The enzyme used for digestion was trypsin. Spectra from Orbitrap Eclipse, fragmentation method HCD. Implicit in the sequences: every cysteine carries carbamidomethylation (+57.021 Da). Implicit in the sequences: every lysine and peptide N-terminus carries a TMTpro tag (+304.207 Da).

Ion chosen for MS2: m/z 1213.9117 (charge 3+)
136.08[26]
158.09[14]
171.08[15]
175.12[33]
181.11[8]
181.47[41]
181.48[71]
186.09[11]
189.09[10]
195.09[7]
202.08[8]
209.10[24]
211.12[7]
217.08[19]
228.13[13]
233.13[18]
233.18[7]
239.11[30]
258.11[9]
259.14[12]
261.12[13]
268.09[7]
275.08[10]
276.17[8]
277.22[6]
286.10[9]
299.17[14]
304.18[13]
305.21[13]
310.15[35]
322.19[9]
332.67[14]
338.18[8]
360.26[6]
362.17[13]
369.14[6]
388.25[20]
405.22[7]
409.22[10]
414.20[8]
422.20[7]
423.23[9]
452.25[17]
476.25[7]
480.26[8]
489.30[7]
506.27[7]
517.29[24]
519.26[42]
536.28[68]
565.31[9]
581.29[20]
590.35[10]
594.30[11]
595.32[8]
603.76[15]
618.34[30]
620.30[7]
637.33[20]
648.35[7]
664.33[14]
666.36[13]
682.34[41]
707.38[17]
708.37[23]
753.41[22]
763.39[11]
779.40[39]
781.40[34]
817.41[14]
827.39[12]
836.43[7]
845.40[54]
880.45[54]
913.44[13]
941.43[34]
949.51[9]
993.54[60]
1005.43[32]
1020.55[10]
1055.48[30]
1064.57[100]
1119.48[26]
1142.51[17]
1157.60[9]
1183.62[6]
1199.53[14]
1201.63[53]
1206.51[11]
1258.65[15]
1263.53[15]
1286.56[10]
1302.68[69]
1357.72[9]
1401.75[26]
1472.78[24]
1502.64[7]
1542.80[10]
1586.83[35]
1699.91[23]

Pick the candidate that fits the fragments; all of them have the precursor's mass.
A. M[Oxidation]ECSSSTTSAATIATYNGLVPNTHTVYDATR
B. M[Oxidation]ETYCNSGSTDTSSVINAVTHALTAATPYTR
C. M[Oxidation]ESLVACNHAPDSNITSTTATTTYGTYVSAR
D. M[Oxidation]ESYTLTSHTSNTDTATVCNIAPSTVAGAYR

B, M[Oxidation]ETYCNSGSTDTSSVINAVTHALTAATPYTR. The b and y ions that match come to 4 for A, 23 for B, 5 for C and 5 for D.

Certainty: 99%
Interpreted peaks: immonium Y at 136.08, y1-NH3+ at 158.09, ST-H2O internal at 171.08, y1+ at 175.12, HA-CO internal at 181.11, NA internal at 186.09, ST internal at 189.09, NS internal at 202.08, HA internal at 209.10, TH-CO internal at 211.12, TD internal at 217.08, IN internal at 228.13, PY-CO internal at 233.13, TH internal at 239.11, y2-NH3+ at 259.14, PY internal at 261.12, CN internal at 275.08, y2+ at 276.17, INA internal at 299.17, whole tag at 305.21, THA internal at 310.15, HAL internal at 322.19, VTH internal at 338.18, TPY internal at 362.17, AVTH internal at 409.22, y3-NH3+ at 422.20, THAL internal at 423.23, b1+ at 452.25, b2-CH4SO+ at 517.29, y4-NH3+ at 519.26, y4+ at 536.28, b2+ at 581.29, b3-CH4SO+ at 618.34, y5-NH3+ at 620.30, y5+ at 637.33, b3-H2O+ at 664.33, b3+ at 682.34, y6+ at 708.37, y7+ at 779.40, b4-CH4SO+ at 781.40, a4+ at 817.41, b4-H2O+ at 827.39, b4+ at 845.40, y8+ at 880.45, b5-CH4SO+ at 941.43, y9+ at 993.54, b5+ at 1005.43, b6-CH4SO+ at 1055.48, y10+ at 1064.57, b6+ at 1119.48, b7-CH4SO+ at 1142.51, y11-H2O+ at 1183.62, b8-CH4SO+ at 1199.53, y11+ at 1201.63, b7+ at 1206.51, b8+ at 1263.53, b9-CH4SO+ at 1286.56, y12+ at 1302.68, y13+ at 1401.75, y14+ at 1472.78, b11-CH4SO+ at 1502.64, y15+ at 1586.83, y16+ at 1699.91